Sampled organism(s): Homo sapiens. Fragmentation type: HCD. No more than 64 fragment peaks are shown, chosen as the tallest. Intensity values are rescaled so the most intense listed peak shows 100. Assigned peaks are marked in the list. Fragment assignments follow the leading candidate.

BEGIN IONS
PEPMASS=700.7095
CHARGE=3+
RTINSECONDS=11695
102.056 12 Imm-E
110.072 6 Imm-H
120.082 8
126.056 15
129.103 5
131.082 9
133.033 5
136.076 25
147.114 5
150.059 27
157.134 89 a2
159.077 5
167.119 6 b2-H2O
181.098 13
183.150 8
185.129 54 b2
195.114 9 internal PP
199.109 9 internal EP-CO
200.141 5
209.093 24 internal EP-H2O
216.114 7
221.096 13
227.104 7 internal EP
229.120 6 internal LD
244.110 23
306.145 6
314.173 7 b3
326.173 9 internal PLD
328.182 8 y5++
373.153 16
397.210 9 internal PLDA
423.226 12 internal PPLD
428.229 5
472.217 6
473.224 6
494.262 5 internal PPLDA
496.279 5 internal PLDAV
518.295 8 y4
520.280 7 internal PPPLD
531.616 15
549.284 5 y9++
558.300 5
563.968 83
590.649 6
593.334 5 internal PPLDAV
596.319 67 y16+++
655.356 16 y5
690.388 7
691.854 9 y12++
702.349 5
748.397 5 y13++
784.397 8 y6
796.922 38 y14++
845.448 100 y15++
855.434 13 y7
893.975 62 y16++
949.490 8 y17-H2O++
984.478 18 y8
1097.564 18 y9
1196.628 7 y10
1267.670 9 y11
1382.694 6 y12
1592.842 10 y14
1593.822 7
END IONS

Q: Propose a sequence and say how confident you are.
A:
#1 AIEPPPLDAVIEAEHTLRE | confident, 99%